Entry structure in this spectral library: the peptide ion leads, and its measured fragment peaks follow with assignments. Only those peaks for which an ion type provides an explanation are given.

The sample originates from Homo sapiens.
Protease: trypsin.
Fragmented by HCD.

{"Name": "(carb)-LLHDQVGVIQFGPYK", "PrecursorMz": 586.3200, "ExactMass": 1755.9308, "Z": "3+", "mz_array": [650.324, 806.413, 611.318, 464.250, 722.349, 120.081, 407.232, 852.460, 905.482, 129.102, 739.376, 136.075, 749.393, 522.269, 147.113, 242.150, 1008.557, 233.128, 130.086, 155.081, 185.165, 877.492, 253.093, 200.139, 251.149, 622.332, 261.122, 157.097, 366.176, 310.175, 389.217, 381.150, 318.145, 951.521, 732.373, 789.390, 494.234, 633.302, 213.159, 127.087, 228.134, 223.155], "intensity_array": [100, 95, 76, 63, 59, 56, 49, 45, 45, 42, 40, 36, 31, 27, 23, 21, 21, 20, 17, 14, 13, 12, 12, 11, 11, 10, 10, 10, 10, 10, 10, 9, 9, 8, 8, 8, 7, 7, 7, 4, 3, 3], "assignment": ["b5", "b7", "y5", "y4", "y6-NH3", "imm F", "y3", "y7", "b8", "a1", "y6", "imm Y", "b6", "b4", "y1", "int. IQ", "y9", "int. PY-CO", "y1-NH3", "int. GP", "int. VI-CO", "a8", "int. HD", "int. QV-CO", "int. LH", "a5", "int. PY", "b1", "int. LHD", "y2", "y3-H2O", "int. HDQ", "int. GPY", "y8", "b6-NH3", "b7-NH3", "int. LHDQ", "b5-NH3", "int. VI", "int. GP-CO", "int. QV", "int. LH-CO"]}
Match confidence: 0.90

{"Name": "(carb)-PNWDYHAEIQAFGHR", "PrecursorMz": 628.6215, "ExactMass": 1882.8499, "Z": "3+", "mz_array": [120.081, 587.304, 175.119, 1028.526, 136.076, 715.361, 141.066, 957.488, 516.268, 828.449, 369.197, 301.129, 583.299, 255.108, 416.155, 1165.586, 1011.493, 159.092, 872.900, 698.342, 815.380, 665.326, 872.400, 1056.408, 722.336, 664.830, 238.082, 273.136, 863.889, 158.093, 501.210, 242.149], "intensity_array": [100, 74, 74, 67, 60, 57, 53, 46, 46, 35, 29, 28, 26, 26, 20, 18, 18, 17, 16, 16, 14, 14, 13, 13, 13, 12, 11, 10, 9, 9, 8, 8], "assignment": ["imm F", "y5", "y1", "y9", "imm Y", "y6", "b1", "y8", "y4", "y7", "y3", "int. NW", "y10++", "b2", "int. NWD", "y10", "y9-NH3", "imm W", "y14++ isotope", "y6-NH3", "y13++", "y11++ isotope", "y14++", "b8", "y12++", "y11++", "b2-NH3", "int. NW-CO", "y14-NH3++", "y1-NH3", "int. YHAE", "int. IQ"]}
Match confidence: 0.99

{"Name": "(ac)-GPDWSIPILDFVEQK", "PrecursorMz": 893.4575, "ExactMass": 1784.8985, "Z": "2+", "mz_array": [1088.598, 312.119, 498.198, 567.220, 159.092, 213.087, 470.203, 680.304, 399.166, 585.230, 1288.715, 650.351, 1201.683, 386.203, 765.379, 503.281, 404.214, 878.462, 685.396, 185.092, 284.124, 439.256, 275.171, 486.199, 197.092, 258.144, 1071.584, 586.324, 147.113, 1070.588, 480.187, 130.086, 698.314, 257.162, 129.102], "intensity_array": [100, 57, 45, 35, 31, 31, 23, 15, 12, 11, 9, 7, 7, 6, 6, 5, 5, 4, 4, 4, 4, 3, 3, 3, 3, 2, 2, 2, 2, 2, 1, 1, 1, 1, 1], "assignment": ["y9", "b3", "b4", "b5-H2O", "imm W", "int. PD", "a4", "b6-H2O", "int. PDW", "b5", "y11", "y5", "y10", "y3-H2O", "y6", "y4", "y3", "y7", "int. PILDFV", "int. PD-CO", "a3", "int. PILD", "y2", "int. PDWS", "b2", "y2-NH3", "y9-H2O isotope", "int. PILDF", "y1", "y9-H2O", "b4-H2O", "y1-NH3", "b6", "y2-H2O", "y1-H2O"]}
Match confidence: 0.99